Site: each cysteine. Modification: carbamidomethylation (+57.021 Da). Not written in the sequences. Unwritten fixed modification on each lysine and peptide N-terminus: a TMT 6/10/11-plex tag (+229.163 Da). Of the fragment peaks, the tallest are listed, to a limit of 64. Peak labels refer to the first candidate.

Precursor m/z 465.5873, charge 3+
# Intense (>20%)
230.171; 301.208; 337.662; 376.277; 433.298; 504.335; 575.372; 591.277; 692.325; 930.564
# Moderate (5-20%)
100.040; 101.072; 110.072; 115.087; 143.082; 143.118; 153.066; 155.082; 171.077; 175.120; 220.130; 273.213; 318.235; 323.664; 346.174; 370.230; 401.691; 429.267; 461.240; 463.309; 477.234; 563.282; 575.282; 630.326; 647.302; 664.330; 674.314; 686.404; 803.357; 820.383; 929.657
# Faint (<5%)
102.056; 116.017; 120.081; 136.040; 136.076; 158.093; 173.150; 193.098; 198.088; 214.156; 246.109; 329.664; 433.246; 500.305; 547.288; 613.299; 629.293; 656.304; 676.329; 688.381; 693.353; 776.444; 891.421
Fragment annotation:
m/z 376.277: y1 +K
m/z 433.298: y2 +G
m/z 301.208: b1 +A
m/z 461.240: b2 +C
m/z 575.282: b3 +N
m/z 676.329: b4 +T
m/z 273.213: a1
m/z 433.246: a2
m/z 547.288: a3
m/z 101.072: immonium Q
m/z 230.171: tag ion
Proposed peptide: ACNTQASGK (fair); or ACNTQSAGK (speculative)
The peaks leave doubt about the order of one residue pair.
Precursor neutral mass: 1393.740 Da

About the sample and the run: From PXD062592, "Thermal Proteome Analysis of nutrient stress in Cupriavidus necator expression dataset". The sample is from Cupriavidus necator H16. Conditions of this sample: strain: H16; material: cells. Proteins were digested with trypsin. These spectra were measured on Q Exactive. Note that fragments of known charge are reported as if singly charged.